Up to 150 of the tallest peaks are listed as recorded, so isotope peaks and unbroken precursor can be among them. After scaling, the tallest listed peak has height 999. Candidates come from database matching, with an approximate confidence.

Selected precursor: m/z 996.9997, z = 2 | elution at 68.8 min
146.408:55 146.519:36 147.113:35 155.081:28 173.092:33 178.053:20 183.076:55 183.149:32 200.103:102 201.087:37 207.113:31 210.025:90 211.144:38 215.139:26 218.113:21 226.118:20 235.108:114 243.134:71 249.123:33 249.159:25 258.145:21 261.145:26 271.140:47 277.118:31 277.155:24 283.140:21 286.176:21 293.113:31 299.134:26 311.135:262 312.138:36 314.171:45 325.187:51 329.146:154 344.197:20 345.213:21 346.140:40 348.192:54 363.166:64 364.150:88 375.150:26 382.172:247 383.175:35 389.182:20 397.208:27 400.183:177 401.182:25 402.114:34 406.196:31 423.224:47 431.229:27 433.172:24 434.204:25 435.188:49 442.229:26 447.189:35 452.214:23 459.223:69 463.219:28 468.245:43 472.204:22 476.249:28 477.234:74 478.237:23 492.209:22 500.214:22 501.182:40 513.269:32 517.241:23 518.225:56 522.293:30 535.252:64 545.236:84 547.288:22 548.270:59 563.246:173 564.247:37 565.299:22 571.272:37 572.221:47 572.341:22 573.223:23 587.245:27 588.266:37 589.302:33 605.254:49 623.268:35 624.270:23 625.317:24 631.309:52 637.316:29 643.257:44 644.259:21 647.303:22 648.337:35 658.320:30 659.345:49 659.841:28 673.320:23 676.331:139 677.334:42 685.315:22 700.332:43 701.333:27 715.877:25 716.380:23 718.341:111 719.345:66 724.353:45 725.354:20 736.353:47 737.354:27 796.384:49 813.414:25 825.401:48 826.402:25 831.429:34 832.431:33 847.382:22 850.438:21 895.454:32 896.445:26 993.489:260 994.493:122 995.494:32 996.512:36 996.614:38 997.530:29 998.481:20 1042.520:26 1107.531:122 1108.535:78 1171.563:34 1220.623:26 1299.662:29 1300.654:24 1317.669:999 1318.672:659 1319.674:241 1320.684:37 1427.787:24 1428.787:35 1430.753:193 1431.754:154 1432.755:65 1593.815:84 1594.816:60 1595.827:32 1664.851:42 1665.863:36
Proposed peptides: {"EAQAYLPINPATSDVFEK": "99%"}
Modifications: none; Calculated monoisotopic mass: 1991.9840 Da; Precursor error: +0.4 ppm; Matched intensity: 68%; Backbone bonds with an ion: 15 of 17
Peak labels: y1 (147.113); a2 (173.092); b2-H2O (183.076); internal LP-CO (183.149); internal AQ (200.103); b2 (201.087); internal AY-CO (207.113); internal LP (211.144); internal AY (235.108); internal FE-CO (249.123); internal YL-CO (249.159); y2-H2O (258.145); internal AQA (271.140); internal FE (277.118); internal YL (277.155); internal NPA (283.140); b3-H2O (311.135); b3-H2O isotope (312.138); internal PIN (325.187); b3 (329.146); internal AYL (348.192); internal QAY (363.166); internal ATSD (375.150); b4-H2O (382.172); b4-H2O isotope (383.175); b4 (400.183); b4 isotope (401.182); y3-NH3 (406.196); y3 (423.224); internal AQAY (434.204); internal PATSD (472.204); internal QAYL (476.249); y4 (522.293); a5 (535.252); b5-H2O (545.236); b5 (563.246); b5 isotope (564.247); internal PATSDV (571.272); y5 (637.316); a6 (648.337); b6-H2O (658.320); b6 (676.331); b6 isotope (677.334); y13^2+ (715.877); y13^2+ isotope (716.380); y6 (724.353); y6 isotope (725.354); y7 (825.401); y7 isotope (826.402); y8 (896.445); y9 (993.489); y9 isotope (994.493); y9 2nd isotope (995.494); y10 (1107.531); y10 isotope (1108.535); y11 (1220.623); y12-H2O (1299.662); y12 (1317.669); y12 isotope (1318.672); y12 2nd isotope (1319.674); y12 3rd isotope (1320.684); y13 (1430.753); y13 isotope (1431.754); y13 2nd isotope (1432.755); y14 (1593.815); y14 isotope (1594.816); y14 2nd isotope (1595.827); y15 (1664.851); y15 isotope (1665.863)

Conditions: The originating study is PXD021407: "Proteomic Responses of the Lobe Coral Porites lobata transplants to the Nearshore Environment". The sample derives from Porites lobata. Experimental condition: material: coral fragment; extract: host S9 post-mitochondrial protein fraction, tryptic digest. Digestion of the proteins employed trypsin. Instrument used: Q Exactive. Fragmentation used: HCD.